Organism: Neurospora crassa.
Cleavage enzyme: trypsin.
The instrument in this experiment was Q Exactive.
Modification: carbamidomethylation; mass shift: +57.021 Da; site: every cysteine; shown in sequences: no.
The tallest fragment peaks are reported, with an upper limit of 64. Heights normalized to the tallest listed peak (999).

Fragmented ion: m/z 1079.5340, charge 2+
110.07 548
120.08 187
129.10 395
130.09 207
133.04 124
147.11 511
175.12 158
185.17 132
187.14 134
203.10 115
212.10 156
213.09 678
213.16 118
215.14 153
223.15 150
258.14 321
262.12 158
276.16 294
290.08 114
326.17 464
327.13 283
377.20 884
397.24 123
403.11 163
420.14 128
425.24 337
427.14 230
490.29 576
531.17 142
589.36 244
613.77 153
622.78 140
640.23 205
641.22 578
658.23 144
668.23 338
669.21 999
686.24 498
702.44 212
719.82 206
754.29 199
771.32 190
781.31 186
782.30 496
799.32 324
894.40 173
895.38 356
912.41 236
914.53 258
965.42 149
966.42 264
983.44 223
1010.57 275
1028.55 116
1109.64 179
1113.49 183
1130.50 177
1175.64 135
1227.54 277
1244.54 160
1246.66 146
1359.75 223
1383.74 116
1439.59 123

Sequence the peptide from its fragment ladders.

Converting the precursor at m/z 1079.5340 (2+) to neutral mass gives 2157.053 Da.

Series: y; read from: C-terminus; start: water plus a proton (19.018):
y1 147.11: +128.09 = K
y2 276.16: +129.05 = E
y3 377.20: +101.04 = T
y4 490.29: +113.09 = L/I
y5 589.36: +99.07 = V
y6 702.44: +113.08 = L/I
y8 914.53: +212.09 = tentatively D + P, order unknown
y9 1028.55: +114.02 = N
y11 1246.66: +218.11 = tentatively A + F, order unknown
y12 1359.75: +113.09 = L/I
From the end of the y ladder to the whole peptide (MH+): 798.31 = residues left unassigned

The b series is read from the N-terminus and starts from a proton (1.007):
b? 420.14: +419.13 = residues left unassigned
b? 686.24: +266.10 = tentatively E + H, order unknown
b? 799.32: +113.08 = L/I
b? 912.41: +113.09 = L/I
b? 983.44: +71.03 = A
b? 1130.50: +147.06 = F

From these steps alone: [419.13][266.10]LLAFN[212.09]LVLTEK. Mass does not tell L from I, so L stands for either.

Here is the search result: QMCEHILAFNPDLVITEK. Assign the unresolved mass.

419.13 Da is QMC[Carbamidomethyl], whose residues add up to 419.130.
266.10 Da is EH, whose residues add up to 266.102.
212.09 Da is PD, whose residues add up to 212.080.
Whole peptide: calculated 2157.060 Da, measured 2157.053.

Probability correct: 99%
Explained peaks: y1 at 147.11, y2 at 276.16, y3 at 377.20, y4 at 490.29, y5 at 589.36, y6 at 702.44, y8 at 914.53, y9 at 1028.55, y10 at 1175.64, y11 at 1246.66, y12 at 1359.75, b3 at 420.14, b5 at 686.24, b6 at 799.32, b7 at 912.41, b8 at 983.44, b9 at 1130.50, b10++ at 622.78, y1-H2O at 129.10, y1-NH3 at 130.09, y2-H2O at 258.14, b3-NH3 at 403.11, b4-H2O at 531.17, b5-H2O at 668.23, b5-NH3 at 669.21, b6-H2O at 781.31, b6-NH3 at 782.30, b7-H2O at 894.40, b7-NH3 at 895.38, b8-H2O at 965.42, b8-NH3 at 966.42, b9-NH3 at 1113.49, b10-NH3 at 1227.54, b10-H2O++ at 613.77, b12-H2O++ at 719.82, internal-LV-CO at 185.17, internal-IT-CO at 187.14, internal-NP at 212.10, internal-PD at 213.09, internal-LV at 213.16, internal-IT at 215.14, internal-FN at 262.12, internal-CE at 290.08, internal-PDL at 326.17, internal-NPD at 327.13, internal-PDLV at 425.24, internal-CEH at 427.14, immonium H at 110.07, immonium F at 120.08, immonium C(cam) at 133.04